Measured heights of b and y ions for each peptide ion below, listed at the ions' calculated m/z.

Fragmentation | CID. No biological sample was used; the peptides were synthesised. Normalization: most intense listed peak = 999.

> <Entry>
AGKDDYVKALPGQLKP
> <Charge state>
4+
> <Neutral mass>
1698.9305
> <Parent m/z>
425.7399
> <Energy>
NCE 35
m/z,Relative,Annotation
129.066,70,b2
179.128,20,y3++
243.158,120,y4++
244.166,70,y2
316.831,10,b9+++
320.195,160,y6++
325.643,60,b6++
350.894,10,y10+++
354.526,40,b10+++
357.250,539,y3
372.188,20,b4
375.177,70,b7++
386.877,350,b11+++
405.248,30,y11+++
439.224,70,b8++
443.591,20,y12+++
448.570,500,b13+++
474.743,20,b9++
476.303,40,y9++
481.933,10,y13+++
485.308,200,y4
486.265,90,b14+++
487.215,30,b5
524.631,60,y14+++
525.837,190,y10++
528.963,150,b15+++
531.285,999,b10++
542.330,150,y5
543.638,50,y15+++
579.811,20,b11++
607.369,10,y11++
608.322,380,b12++
639.382,10,y6
650.278,50,b6
672.351,200,b13++
728.893,280,b14++
749.346,70,b7

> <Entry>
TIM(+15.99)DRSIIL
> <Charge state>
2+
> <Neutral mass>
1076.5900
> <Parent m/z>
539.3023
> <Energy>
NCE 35
m/z,Relative,Annotation
215.139,80,b2
245.186,330,y2
358.270,10,y3
362.174,20,b3
417.213,270,b7++
432.236,50,y7++
445.302,10,y4
473.755,999,b8++
477.201,20,b4
488.778,10,y8++
601.403,10,y5
633.302,40,b5
716.430,40,y6
720.334,40,b6
833.419,939,b7
863.466,320,y7
946.503,240,b8

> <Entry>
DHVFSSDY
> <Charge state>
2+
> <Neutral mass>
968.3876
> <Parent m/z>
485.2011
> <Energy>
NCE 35
m/z,Relative,Annotation
182.081,400,y1
253.093,20,b2
297.108,180,y2
352.162,40,b3
384.140,70,y3
394.664,70,b7++
471.172,150,y4
499.230,150,b4
586.262,100,b5
618.241,30,y5
673.294,150,b6
717.309,20,y6
788.321,999,b7

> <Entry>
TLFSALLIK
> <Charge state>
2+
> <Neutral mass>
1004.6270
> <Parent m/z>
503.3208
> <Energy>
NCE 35
m/z,Relative,Annotation
147.113,20,y1
215.139,290,b2
243.686,20,y4++
260.197,30,y2
362.207,70,b3
373.281,30,y3
396.255,60,y7++
449.239,30,b4
452.797,20,y8++
486.365,120,y4
520.277,20,b5
557.402,40,y5
633.361,40,b6
644.434,150,y6
746.445,30,b7
791.503,999,y7
859.529,40,b8